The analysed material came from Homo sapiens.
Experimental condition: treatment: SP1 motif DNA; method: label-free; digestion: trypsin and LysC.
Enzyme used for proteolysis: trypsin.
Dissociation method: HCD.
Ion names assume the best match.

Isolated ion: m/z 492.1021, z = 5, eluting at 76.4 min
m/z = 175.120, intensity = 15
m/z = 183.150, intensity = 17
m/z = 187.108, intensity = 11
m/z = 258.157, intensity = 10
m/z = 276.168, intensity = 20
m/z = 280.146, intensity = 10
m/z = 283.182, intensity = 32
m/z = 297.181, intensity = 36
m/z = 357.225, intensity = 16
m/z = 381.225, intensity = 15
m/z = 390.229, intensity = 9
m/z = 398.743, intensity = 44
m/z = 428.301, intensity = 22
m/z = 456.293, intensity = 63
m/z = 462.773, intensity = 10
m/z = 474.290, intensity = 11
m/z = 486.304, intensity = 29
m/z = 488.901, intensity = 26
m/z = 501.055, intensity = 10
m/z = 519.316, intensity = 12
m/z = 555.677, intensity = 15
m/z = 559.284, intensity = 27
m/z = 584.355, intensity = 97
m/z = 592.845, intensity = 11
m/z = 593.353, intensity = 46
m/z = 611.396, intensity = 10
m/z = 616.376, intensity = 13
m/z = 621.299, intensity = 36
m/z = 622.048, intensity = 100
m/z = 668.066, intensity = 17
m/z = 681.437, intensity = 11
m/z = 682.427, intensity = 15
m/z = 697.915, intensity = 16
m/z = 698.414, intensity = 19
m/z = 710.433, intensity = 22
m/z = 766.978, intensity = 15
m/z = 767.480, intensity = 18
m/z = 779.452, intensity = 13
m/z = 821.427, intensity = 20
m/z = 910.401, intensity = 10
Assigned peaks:
| m/z | ion |
|---|---|
| 175.12 | y(1) |
| 276.17 | y(2) |
| 486.30 | y(4) |
| 398.74 | y(7)^2 |
| 462.77 | y(8)^2 |
| 519.32 | y(9)^2 |
| 592.85 | y(10)^2 |
| 697.92 | y(12)^2 |
| 584.36 | y(15)^3 |
| 622.05 | y(16)^3 |
| 258.16 | b(2) |
| 357.23 | b(3) |
| 456.29 | b(4) |
| 593.35 | b(5) |
| 297.18 | b(5)^2 |
| 710.43 | b(12)^2 |
| 766.98 | b(13)^2 |
| 779.45 | y(7)-NH3 |
| 390.23 | y(7)-NH3^2 |
| 428.30 | a(4) |
| 698.41 | y(12)^2 isotope |
| 767.48 | b(13)^2 isotope |
Peptide candidates:
#1 TRVVHLSLRPIFLQPGRPLTR (0.99)
Modified residues: none
Chemical formula: C112H190N36O26
Calculated monoisotopic mass: 2455.4652 Da
Share of listed intensity explained: 68%
Measured neutral mass: 2455.474 Da
Stretches of unproven order: T1-R2, S7-R9, P10-I11, P15-R17, P18-L19